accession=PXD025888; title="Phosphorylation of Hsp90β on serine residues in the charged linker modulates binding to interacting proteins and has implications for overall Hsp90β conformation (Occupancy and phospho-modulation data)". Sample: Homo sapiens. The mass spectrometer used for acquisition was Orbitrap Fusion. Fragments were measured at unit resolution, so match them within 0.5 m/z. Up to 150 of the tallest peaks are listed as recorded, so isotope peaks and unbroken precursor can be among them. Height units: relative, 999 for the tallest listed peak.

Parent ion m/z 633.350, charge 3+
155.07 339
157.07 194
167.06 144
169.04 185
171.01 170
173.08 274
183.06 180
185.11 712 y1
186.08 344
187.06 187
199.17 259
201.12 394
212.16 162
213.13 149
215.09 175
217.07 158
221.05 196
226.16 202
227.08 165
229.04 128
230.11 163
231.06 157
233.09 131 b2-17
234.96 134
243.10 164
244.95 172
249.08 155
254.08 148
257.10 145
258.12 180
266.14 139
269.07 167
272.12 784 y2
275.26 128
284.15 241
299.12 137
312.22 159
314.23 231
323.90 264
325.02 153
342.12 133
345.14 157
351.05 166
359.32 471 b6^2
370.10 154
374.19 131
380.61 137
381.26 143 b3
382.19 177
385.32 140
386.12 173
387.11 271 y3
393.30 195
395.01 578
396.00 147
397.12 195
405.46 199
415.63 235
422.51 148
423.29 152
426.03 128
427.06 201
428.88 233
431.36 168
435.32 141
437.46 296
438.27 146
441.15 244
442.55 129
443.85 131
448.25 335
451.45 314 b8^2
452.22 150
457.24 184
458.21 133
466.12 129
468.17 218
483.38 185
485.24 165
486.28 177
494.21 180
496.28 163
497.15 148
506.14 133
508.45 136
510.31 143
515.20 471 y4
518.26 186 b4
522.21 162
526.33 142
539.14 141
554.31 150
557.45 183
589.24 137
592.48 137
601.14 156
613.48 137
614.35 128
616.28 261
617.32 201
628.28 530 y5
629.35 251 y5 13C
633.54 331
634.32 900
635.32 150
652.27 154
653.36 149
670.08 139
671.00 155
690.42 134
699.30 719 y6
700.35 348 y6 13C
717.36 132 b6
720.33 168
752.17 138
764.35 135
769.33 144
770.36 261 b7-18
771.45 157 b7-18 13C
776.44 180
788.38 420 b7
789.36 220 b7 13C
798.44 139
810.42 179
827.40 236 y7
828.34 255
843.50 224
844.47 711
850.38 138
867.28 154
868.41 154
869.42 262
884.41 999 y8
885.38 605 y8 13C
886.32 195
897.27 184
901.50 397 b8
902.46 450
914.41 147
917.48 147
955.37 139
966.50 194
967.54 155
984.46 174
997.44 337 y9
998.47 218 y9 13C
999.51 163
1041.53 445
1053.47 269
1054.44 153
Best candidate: K(+8)LMHQAALLGQALQDSR(+10)
Posterior probability: 99%
Lower-ranked matches: nothing close
Molecular formula: C68[13C]12H138N20[15N]6O24S | Intensity explained: 28% | Bonds covered: 13 of 16 | Order taken from the database: K1-M3, Q5-A6